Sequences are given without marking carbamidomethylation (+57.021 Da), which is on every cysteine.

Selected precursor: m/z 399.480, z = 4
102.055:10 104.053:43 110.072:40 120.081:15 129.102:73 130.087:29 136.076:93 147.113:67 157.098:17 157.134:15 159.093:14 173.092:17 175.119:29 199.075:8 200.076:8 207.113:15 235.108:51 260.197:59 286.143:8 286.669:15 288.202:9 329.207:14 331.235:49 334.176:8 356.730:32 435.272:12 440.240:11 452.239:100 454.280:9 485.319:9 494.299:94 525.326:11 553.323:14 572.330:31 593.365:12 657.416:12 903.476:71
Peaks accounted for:
147.113: y1
260.197: y2
331.235: y3
494.299: y4
593.365: y5
485.319: b4
329.207: b6²⁺
903.476: b8
452.239: b8²⁺
129.102: y1-H2O
130.087: y1-NH3
173.092: internal TA
207.113: internal YA-CO
235.108: internal YA
334.176: internal VYA
104.053: M immonium
136.076: Y immonium
Candidates:
1. RKTVTAMDVVYALK (99%)
Elemental formula: C71H123N19O20S; Calculated monoisotopic mass: 1593.8912 Da; Bond coverage: 8 of 13; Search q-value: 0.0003; Stretches of unproven order: R1-V4, T5-A6, M7-D8

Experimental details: Protease for the digest: trypsin. The peptides were measured on Q Exactive.